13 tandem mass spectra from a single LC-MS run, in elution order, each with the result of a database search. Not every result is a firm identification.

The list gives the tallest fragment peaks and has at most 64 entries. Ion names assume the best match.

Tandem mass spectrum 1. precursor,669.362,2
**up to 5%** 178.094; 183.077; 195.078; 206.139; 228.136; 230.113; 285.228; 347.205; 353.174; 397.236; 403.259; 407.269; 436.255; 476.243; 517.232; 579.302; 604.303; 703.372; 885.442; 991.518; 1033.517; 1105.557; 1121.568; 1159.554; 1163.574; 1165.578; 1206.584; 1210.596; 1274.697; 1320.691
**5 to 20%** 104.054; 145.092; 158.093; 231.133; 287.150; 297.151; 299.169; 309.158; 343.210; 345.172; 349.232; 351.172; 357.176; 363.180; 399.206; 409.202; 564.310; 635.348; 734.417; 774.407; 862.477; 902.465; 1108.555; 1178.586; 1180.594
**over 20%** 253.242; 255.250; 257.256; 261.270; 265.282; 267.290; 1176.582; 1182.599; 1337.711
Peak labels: 347.205 y3+, 476.243 y4+, 604.303 y5+, 703.372 y6+, 774.407 y7+, 902.465 y8+, 436.255 b1+, 564.310 b2+, 635.348 b3+, 734.417 b4+, 862.477 b5+, 991.518 b6+, 158.093 y1-NH3+, 230.113 y4-NH3++, 885.442 y8-NH3+, 1337.711 precursor+, 104.054 imm M
Peptide candidates: {"[TMTpro]-MQAVQEATR": "probable, 90%"}
Cleavages seen: 6 of 8; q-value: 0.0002; Precursor neutral mass: 1336.709 Da

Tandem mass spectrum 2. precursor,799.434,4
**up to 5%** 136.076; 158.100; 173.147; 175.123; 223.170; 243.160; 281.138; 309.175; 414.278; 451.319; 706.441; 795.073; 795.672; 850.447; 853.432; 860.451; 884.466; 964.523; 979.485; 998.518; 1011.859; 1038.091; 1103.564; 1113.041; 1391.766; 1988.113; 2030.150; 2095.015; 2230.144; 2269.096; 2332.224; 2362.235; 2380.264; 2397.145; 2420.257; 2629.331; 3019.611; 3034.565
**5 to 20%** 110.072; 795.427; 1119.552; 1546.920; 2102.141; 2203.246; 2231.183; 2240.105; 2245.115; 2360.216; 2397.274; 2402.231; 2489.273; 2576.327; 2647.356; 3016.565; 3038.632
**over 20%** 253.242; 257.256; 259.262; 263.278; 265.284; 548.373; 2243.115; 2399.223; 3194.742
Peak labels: 451.319 y1+, 548.373 y2+, 706.441 y4+, 964.523 y6+, 1546.920 b9+, 1988.113 b13+, 2102.141 b14+, 2231.183 b15+, 2360.216 b16+, 2489.273 b17+, 2576.327 b18+, 2647.356 b19+, 998.518 b7-NH3+, 2629.331 b19-H2O+, 2332.224 a16+
Peptide candidates: {"[TMTpro]-ADREPAAVK[TMTpro]PTENNEEESAPK[TMTpro]": "probable, 90%"}
Cleavages seen: 9 of 20; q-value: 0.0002; Precursor neutral mass: 3193.707 Da

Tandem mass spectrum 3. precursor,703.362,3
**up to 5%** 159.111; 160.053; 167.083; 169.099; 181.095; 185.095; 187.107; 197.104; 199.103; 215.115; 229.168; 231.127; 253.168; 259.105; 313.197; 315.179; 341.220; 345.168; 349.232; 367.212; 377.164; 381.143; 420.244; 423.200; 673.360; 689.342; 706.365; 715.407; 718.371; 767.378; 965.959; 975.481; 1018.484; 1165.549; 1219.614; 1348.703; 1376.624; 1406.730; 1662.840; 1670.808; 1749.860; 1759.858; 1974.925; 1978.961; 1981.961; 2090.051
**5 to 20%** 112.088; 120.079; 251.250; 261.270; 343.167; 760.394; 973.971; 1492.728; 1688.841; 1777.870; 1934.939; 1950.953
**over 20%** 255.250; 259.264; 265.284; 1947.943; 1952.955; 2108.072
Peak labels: 673.360 y7+, 760.394 y8+, 1018.484 y10+, 1165.549 y11+, 1376.624 y13+, 1688.841 y16+, 420.244 b1+, 1348.703 b9+, 718.371 b10++, 1492.728 b11+, 1777.870 b14+, 215.115 y2-NH3+, 313.197 y3-H2O+, 1670.808 y16-H2O+, 715.407 b4-NH3+, 1759.858 b14-H2O+, 2108.072 precursor+, 112.088 imm R-NH3, 120.079 imm F
Peptide candidates: {"[TMTpro]-DVGRPNFEESGPTSVGR": "probable, 90%"}
Cleavages seen: 8 of 16; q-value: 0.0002; Precursor neutral mass: 2107.064 Da

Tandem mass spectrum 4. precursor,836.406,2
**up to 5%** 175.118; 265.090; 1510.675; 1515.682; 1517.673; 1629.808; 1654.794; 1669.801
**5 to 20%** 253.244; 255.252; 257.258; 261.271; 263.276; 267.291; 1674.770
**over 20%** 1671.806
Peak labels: 175.118 y1+, 1671.806 precursor+
Peptide candidates: {"[TMTpro]-GSFEELC[Carbamidomethyl]QNQR": "possible, 60%"}
Precursor neutral mass: 1670.797 Da

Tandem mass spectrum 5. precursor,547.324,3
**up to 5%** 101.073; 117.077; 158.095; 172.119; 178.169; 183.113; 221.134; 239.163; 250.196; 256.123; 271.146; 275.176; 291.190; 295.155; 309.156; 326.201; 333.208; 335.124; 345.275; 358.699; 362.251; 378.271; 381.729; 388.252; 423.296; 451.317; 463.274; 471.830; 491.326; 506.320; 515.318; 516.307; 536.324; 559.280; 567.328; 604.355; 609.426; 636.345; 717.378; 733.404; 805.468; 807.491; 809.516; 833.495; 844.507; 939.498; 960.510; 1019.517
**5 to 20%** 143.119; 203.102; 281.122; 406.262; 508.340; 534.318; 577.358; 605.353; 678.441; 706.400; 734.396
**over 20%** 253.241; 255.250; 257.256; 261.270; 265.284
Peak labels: 451.317 y1+, 508.340 y2+, 678.441 y4+, 807.491 y5+, 406.262 b1+, 534.318 b2+, 605.353 b3+, 734.396 b4+, 1019.517 b7+, 516.307 b2-H2O+, 717.378 b4-NH3+, 378.271 a1+, 506.320 a2+, 577.358 a3+, 706.400 a4+
Peptide candidates: {"[TMTpro]-TQAEVEGLGK[TMTpro]": "probable, 90%"}
Cleavages seen: 9 of 9; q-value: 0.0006; Precursor neutral mass: 1638.950 Da

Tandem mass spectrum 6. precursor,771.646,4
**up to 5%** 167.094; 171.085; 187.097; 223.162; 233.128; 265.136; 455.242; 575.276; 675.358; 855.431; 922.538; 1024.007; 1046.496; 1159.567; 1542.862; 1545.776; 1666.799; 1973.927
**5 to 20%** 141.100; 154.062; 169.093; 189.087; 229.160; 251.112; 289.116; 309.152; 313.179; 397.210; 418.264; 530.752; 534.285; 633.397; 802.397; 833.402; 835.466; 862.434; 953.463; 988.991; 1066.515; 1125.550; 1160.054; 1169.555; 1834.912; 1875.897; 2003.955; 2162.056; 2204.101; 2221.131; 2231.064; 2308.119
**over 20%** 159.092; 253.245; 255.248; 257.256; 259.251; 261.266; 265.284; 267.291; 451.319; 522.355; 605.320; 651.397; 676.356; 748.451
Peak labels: 451.319 y1+, 522.355 y2+, 651.397 y3+, 748.451 y4+, 534.285 b3+, 605.320 b4+, 676.356 b5+, 862.434 b6+, 2003.955 b18+, 2162.056 b20+, 2204.101 y20-H2O+, 2231.064 b21-H2O+, 1160.054 b22-NH3++, 159.092 imm W
Peptide candidates: {"[TMTpro]-GGDAAWSEAGSESRPAAVSASSPEAK[TMTpro]": "probable, 90%"}
Cleavages seen: 10 of 25; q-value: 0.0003; Precursor neutral mass: 3082.555 Da

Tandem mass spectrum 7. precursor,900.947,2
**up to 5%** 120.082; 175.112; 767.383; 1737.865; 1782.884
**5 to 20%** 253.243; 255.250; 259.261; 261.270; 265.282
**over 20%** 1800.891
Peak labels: 767.383 y7+, 1800.891 precursor+, 120.082 imm F
Peptide candidates: {"[TMTpro]-QQASEADAMAATFR": "possible, 60%"}
Precursor neutral mass: 1799.879 Da

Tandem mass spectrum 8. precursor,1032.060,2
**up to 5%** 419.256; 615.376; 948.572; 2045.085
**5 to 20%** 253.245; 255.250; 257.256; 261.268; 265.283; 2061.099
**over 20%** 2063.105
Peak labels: 948.572 y6+, 419.256 b1+, 615.376 b3+, 2063.105 precursor+
Peptide candidates: {"[TMTpro]-NPVPC[Carbamidomethyl]QDPITGEK[TMTpro]": "probable, 90%"}
Cleavages seen: 3 of 12; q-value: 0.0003; Precursor neutral mass: 2062.105 Da

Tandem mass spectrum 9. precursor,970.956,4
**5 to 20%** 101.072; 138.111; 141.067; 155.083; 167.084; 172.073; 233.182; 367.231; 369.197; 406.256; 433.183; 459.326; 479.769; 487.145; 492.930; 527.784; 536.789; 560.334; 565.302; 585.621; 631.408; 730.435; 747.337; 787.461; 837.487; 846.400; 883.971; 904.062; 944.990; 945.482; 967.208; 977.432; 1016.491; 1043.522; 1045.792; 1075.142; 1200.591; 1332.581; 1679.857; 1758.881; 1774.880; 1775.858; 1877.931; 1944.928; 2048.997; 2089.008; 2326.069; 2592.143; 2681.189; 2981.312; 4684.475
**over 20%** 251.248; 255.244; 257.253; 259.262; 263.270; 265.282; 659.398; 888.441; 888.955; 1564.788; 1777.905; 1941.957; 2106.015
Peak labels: 1564.788 y10+, 1775.858 y12+, 888.441 y12++, 944.990 y13++, 2048.997 y14+, 2106.015 y15+, 2681.189 y21+, 406.256 b1+, 560.334 b3+, 659.398 b4+, 730.435 b5+, 787.461 b6+, 1758.881 y12-NH3+, 1016.491 y14-NH3++, 2089.008 y15-NH3+, 2592.143 y20-H2O+, 1332.581 y21-NH3++, 631.408 a4+, 172.073 internal-GGG
Peptide candidates: {"[TMTpro]-TPGVAGGGGGGGAADDGGC[Carbamidomethyl]GC[Carbamidomethyl]LPNPGTFEEC[Carbamidomethyl]HRK[TMTpro]": "probable, 90%"}
Cleavages seen: 11 of 33; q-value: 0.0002; Precursor neutral mass: 3879.795 Da

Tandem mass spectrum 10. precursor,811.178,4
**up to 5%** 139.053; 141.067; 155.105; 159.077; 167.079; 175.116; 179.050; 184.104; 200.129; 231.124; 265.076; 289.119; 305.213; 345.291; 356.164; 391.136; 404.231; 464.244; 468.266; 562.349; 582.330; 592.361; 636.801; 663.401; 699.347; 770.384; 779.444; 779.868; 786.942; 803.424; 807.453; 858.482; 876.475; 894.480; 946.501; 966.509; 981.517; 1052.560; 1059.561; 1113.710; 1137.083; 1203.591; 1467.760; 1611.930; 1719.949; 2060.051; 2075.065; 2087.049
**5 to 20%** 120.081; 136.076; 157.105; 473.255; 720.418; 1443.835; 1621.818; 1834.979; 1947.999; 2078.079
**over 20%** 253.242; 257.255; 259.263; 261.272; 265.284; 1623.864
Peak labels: 1113.710 y4+, 1443.835 y7+, 786.942 y8++, 1719.949 y9+, 1834.979 y10+, 562.349 b3+, 663.401 b4+, 720.418 b5+, 807.453 b6+, 894.480 b7+, 981.517 b8+, 1052.560 b9+, 966.509 y11-NH3++, 2060.051 y12-NH3+, 876.475 b7-H2O+, 120.081 imm F, 305.213 cleaved tag
Peptide candidates: {"[TMTpro]-SLGTGSSSALQNDFESENTK[TMTpro]EK[TMTpro]": "probable, 90%"}
Cleavages seen: 12 of 21; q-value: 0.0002; Precursor neutral mass: 3240.683 Da

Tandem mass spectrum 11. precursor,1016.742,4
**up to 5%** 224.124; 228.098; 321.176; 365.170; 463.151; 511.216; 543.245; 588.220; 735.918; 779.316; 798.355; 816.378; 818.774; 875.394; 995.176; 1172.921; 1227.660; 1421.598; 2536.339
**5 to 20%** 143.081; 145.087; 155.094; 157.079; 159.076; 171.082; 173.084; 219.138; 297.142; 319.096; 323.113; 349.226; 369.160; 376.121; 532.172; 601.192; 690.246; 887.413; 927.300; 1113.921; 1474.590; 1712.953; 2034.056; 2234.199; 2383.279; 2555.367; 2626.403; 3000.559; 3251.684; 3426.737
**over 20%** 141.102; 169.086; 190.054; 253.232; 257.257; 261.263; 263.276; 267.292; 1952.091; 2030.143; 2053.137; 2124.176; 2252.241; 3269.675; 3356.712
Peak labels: 735.918 y9++, 1712.953 y11+, 1952.091 y14+, 2053.137 y15+, 2124.176 y16+, 2252.241 y17+, 2383.279 y18+, 1227.660 y19++, 818.774 y19+++, 2555.367 y20+, 2626.403 y21+, 3000.559 y25+, 3269.675 y28+, 3356.712 y29+, 190.054 b1+, 319.096 b2+, 376.121 b3+, 463.151 b4+, 2234.199 y17-H2O+, 3251.684 y28-H2O+, 532.172 b5-H2O+, 690.246 b7-H2O+, 143.081 internal-AA, 159.076 internal-SA, 543.245 internal-PATSAD
Peptide candidates: {"[Acetyl]-M[Oxidation]EGSSSASPATSADTATAMQATPAALEHLDQEQIK[TMTpro]R": "probable, 90%"}
Cleavages seen: 17 of 35; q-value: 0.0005; Precursor neutral mass: 4062.939 Da

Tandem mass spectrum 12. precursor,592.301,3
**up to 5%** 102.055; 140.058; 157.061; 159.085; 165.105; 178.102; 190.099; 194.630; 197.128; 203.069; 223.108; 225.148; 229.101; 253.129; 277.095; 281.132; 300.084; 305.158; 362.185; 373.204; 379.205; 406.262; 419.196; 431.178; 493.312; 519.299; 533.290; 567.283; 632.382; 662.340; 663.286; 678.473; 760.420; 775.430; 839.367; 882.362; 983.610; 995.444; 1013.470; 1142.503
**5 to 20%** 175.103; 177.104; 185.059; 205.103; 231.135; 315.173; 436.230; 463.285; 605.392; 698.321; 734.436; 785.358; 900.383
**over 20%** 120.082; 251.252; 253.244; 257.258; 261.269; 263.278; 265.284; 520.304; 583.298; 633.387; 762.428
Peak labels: 379.205 y3+, 436.230 y4+, 583.298 y5+, 698.321 y6+, 785.358 y7+, 900.383 y8+, 1013.470 y9+, 1142.503 y10+, 406.262 b1+, 463.285 b2+, 520.304 b3+, 633.387 b4+, 762.428 b5+, 305.158 y2-NH3+, 362.185 y3-NH3+, 419.196 y4-NH3+, 882.362 y8-H2O+, 995.444 y9-H2O+, 605.392 a4+, 734.436 a5+, 431.178 internal-IDSD, 102.055 imm E, 120.082 imm F
Peptide candidates: {"[TMTpro]-TGGLEIDSDFGGFR": "confident, 99%"}
Cleavages seen: 11 of 13; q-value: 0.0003; Precursor neutral mass: 1773.881 Da

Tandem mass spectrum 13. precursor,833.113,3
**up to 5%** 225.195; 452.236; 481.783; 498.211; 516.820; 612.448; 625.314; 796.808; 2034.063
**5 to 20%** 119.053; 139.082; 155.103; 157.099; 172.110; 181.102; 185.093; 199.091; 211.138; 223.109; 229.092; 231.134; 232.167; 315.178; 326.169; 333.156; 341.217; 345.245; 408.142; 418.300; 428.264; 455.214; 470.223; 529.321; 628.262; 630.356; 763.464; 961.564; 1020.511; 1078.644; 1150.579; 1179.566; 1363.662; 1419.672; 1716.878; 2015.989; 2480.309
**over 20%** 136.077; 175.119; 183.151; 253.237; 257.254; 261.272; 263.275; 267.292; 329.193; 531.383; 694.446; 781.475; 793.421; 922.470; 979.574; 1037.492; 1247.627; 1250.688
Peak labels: 175.119 y1+, 329.193 y3+, 428.264 y4+, 630.356 y6+, 793.421 y7+, 922.470 y8+, 1037.492 y9+, 1150.579 y10+, 1247.627 y11+, 1419.672 y13+, 418.300 b1+, 531.383 b2+, 694.446 b3+, 781.475 b4+, 979.574 b6+, 1078.644 b7+, 1250.688 b9+, 763.464 b4-H2O+, 961.564 b6-H2O+, 157.099 internal-VG, 185.093 internal-SP, 326.169 internal-DPI, 408.142 internal-DEY, 455.214 internal-PIDE, 470.223 internal-PTVGD, 136.077 imm Y
Peptide candidates: {"[TMTpro]-IIYSPTVGDPIDEYTTVPGR": "confident, 99%"}
Cleavages seen: 15 of 19; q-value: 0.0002; Precursor neutral mass: 2496.317 Da

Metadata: This one is from Cricetulus griseus. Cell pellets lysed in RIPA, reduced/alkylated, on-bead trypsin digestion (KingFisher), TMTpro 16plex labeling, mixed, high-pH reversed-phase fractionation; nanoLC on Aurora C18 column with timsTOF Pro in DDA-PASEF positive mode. Conditions of this sample: run type: fraction series; strain: CHO-K1 GS; material: cells; extract: tryptic peptides, high pH reversed-phase fraction; fraction: fraction 2. Digestion of the proteins employed trypsin. The mass spectrometer used for acquisition was timsTOF Pro.